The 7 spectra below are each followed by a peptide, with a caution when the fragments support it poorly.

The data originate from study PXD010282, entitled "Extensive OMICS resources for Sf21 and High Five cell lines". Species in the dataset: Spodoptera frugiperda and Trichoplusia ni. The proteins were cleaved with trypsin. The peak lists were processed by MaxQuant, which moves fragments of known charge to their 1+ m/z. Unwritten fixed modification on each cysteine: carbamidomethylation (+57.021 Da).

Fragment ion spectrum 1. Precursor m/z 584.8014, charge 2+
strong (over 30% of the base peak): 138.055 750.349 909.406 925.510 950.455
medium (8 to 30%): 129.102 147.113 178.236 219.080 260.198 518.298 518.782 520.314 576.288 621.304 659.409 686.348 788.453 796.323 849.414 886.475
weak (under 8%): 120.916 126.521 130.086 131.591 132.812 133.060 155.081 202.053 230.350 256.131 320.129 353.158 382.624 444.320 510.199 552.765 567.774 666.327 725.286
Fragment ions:
y1+	147.113
y2+	260.198
y4+	444.320
y6+	659.409
y7+	788.453
y8+	925.510
b4+	510.199
b6+	725.286
b7+	796.323
b8+	909.406
y1-H2O+	129.102
y1-NH3+	130.086
a3+	353.158
precursor-NH3++	576.288
Candidates, best first: {"N(deam)QHENTALLK": "90%", "NQ(deam)HENTALLK": "10%"}
Too few site-determining ions to place the modification firmly.
Modified residues: deamidation on N1; Bond coverage: 7 of 9

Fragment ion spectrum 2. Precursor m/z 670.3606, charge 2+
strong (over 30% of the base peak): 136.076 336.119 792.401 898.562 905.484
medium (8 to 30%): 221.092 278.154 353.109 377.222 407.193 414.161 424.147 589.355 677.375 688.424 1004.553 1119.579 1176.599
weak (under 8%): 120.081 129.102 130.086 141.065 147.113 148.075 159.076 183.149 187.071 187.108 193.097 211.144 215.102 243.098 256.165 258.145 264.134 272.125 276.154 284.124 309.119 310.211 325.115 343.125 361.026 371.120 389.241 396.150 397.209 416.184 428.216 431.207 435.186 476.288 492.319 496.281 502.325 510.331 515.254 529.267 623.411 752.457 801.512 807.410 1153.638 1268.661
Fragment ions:
y1+	147.113
y2+	276.154
y3+	389.241
y4+	502.325
y5+	589.355
y6+	688.424
y7+	801.512
y8+	898.562
y11+	1153.638
y12+	1268.661
b2+	187.071
y1-H2O+	129.102
y1-NH3+	130.086
y2-H2O+	258.145
b5-H2O+	424.147
a2+	159.076
internal-PLV	310.211
internal-DD(-h2o)GT	371.120
internal-PLVSL	510.331
internal-PLVSLL	623.411
Candidates, best first: {"ADD(-h2o)GTPLVSLLEK": "55%", "ADDGT(-h2o)PLVSLLEK": "35%"}
Too few site-determining ions to place the modification firmly.
Protein's organism: Trichoplusia ni

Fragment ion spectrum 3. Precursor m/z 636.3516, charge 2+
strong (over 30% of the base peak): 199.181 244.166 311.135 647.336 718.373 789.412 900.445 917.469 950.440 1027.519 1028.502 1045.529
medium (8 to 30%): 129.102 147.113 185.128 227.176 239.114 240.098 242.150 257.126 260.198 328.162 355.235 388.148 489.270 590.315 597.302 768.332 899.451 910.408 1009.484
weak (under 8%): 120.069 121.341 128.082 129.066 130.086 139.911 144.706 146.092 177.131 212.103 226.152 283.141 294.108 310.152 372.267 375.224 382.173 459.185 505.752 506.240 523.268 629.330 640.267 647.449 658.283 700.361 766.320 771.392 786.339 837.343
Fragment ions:
y1+	147.113
y2+	260.198
y3+	375.224
y4+	489.270
y5+	590.315
y6+	647.336
y7+	718.373
y8+	789.412
y9+	917.469
y10+	1045.529
y10++	523.268
b2+	227.176
b3+	355.235
y1-H2O+	129.102
y1-NH3+	130.086
y6-H2O+	629.330
y7-H2O+	700.361
y9-H2O+	899.451
y9-NH3+	900.445
y10-H2O+	1027.519
y10-NH3+	1028.502
a2+	199.181
internal-AG	129.066
internal-IQ	242.150
internal-QQ	257.126
internal-QQA	328.162
internal-GTNN(deam)	388.148
Candidates, best first: {"LIQQAAGTNN(deam)LK": "95%"}
Modified residues: deamidation on N10; Bond coverage: 10 of 11

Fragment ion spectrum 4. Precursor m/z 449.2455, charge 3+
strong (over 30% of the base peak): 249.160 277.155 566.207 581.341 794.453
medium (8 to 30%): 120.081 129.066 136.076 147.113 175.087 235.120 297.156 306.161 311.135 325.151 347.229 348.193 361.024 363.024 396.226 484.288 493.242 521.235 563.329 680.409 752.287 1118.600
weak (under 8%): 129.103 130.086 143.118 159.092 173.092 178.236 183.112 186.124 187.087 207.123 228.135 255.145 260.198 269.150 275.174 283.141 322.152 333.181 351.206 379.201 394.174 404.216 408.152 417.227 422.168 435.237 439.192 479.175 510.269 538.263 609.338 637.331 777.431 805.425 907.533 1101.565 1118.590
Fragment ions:
y1+	147.113
y2+	260.198
y3+	347.229
y4+	484.288
y5+	581.341
y6+	680.409
y7+	794.453
y8+	907.533
y11+	1118.600
y12++	609.338
b2+	129.066
b3+	228.135
b4+	325.151
b6+	439.192
y1-H2O+	129.103
y1-NH3+	130.086
y5-H2O+	563.329
y7-NH3+	777.431
y11-NH3+	1101.565
a4+	297.156
internal-VD(-h2o)GG	311.135
internal-PHS	322.152
internal-PHSI	435.237
Candidates, best first: {"GAVD(-h2o)GGLNVPHSIK": "90%"}
Modified residues: dehydration on D4; Bond coverage: 11 of 13

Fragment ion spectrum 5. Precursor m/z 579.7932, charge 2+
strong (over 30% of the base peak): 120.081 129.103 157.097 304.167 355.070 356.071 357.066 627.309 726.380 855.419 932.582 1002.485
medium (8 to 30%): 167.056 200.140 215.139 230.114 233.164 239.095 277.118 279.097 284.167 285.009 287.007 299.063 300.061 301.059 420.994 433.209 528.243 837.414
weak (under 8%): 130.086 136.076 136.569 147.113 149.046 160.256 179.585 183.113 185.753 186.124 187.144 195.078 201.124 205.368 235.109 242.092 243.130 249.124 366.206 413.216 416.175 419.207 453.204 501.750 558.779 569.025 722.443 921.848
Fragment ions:
y1+	147.113
y2+	284.167
y3+	413.216
y4+	528.243
y5+	627.309
y6+	726.380
y7+	855.419
y8+	1002.485
y8++	501.750
b1+	157.097
b2+	304.167
b3+	433.209
y1-NH3+	130.086
y7-H2O+	837.414
y7-H2O++	419.207
a1+	129.103
internal-FE-CO	249.124
internal-FE	277.118
imm. F	120.081
Candidates, best first: {"(carb)-LFEVVDEHK": "80%", "anything else": "20%"}

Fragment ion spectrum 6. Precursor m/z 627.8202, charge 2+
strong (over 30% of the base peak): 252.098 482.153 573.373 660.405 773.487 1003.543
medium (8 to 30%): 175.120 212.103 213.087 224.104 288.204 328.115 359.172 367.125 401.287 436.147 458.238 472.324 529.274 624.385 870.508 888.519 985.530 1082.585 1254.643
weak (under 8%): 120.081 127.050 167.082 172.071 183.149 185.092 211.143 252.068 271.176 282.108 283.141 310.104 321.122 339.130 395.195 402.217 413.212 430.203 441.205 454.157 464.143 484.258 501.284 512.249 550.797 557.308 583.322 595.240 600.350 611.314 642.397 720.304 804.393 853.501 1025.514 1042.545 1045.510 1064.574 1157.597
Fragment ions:
y1+	175.120
y2+	288.204
y3+	401.287
y4+	472.324
y5+	573.373
y6+	660.405
y7+	773.487
y8+	888.519
y9+	1003.543
y10++	550.797
b3+	252.098
b4+	367.125
b5+	482.153
b6+	595.240
y2-NH3+	271.176
y6-H2O+	642.397
y8-H2O+	870.508
y9-H2O+	985.530
y10-H2O+	1082.585
b5-H2O+	464.143
a2+	127.050
a3+	224.104
a4+	339.130
a5+	454.157
internal-PD-CO	185.092
internal-PD	213.087
internal-N(-nh3)PD	310.104
internal-PDD	328.115
Candidates, best first: {"GN(-nh3)PDDLSTAILR": "70%", "anything else": "30%"}

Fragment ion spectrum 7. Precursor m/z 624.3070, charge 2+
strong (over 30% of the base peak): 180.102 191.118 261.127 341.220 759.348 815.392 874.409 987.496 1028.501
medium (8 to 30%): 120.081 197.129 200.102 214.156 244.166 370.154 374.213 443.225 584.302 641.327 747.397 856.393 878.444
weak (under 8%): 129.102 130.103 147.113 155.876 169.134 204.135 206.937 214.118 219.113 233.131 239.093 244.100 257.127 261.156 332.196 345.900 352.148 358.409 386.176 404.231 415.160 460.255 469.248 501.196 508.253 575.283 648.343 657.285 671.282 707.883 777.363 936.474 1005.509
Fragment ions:
y1+	147.113
y2+	204.135
y3+	332.196
y4+	460.255
y5+	575.283
y6+	777.363
y7+	874.409
y8+	987.496
b2+	261.127
b3+	374.213
y1-H2O+	129.102
y4-NH3+	443.225
y6-H2O+	759.348
y7-H2O+	856.393
b2-CH4SO+	197.129
a2+	233.131
internal-PW(ox)DQQ	671.282
Candidates, best first: {"IM(ox)LPW(ox)DQQGK": "70%", "anything else": "30%"}